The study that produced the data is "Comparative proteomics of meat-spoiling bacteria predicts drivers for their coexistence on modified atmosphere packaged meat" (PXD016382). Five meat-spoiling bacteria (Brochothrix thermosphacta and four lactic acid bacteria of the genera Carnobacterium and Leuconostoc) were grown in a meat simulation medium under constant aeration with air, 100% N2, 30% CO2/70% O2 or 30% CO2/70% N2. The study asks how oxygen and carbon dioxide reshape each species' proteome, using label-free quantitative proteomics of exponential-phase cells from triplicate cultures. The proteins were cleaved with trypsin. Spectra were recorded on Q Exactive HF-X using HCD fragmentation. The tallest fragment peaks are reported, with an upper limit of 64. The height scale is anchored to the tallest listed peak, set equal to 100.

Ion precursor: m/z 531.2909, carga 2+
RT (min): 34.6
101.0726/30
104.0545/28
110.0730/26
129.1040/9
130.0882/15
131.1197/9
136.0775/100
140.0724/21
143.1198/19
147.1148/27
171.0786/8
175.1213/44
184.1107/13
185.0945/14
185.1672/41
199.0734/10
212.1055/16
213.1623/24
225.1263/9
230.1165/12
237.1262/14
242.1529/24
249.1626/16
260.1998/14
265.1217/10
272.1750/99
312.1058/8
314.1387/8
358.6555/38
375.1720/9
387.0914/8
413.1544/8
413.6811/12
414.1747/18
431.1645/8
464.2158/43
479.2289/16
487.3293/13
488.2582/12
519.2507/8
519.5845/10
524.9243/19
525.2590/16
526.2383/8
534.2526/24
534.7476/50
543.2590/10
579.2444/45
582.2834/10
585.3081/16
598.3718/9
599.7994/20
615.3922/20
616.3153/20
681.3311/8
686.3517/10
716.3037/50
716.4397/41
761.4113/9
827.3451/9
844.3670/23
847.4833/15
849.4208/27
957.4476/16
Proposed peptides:
* IVYTPTDPR [near certain]
Modifications: none | Theoretical neutral mass: 1060.5553 Da | Precursor error: +11.2 ppm | Explained intensity: 27% | Bonds covered: 5 of 8 | Protein: ABC transporter ATP-binding protein (KII88_09640, A0AB35G289) | Location: 8-16 | Organism: Leuconostoc gelidum | Precursor neutral mass: 1060.567 Da
Assigned peaks: imm(Y) 136.0775, y_1 175.1213, a_2 185.1672, b_2 213.1623, y_2 272.1750, internal PTD 314.1387, y_5 585.3081, y_6 686.3517, y_7 849.4208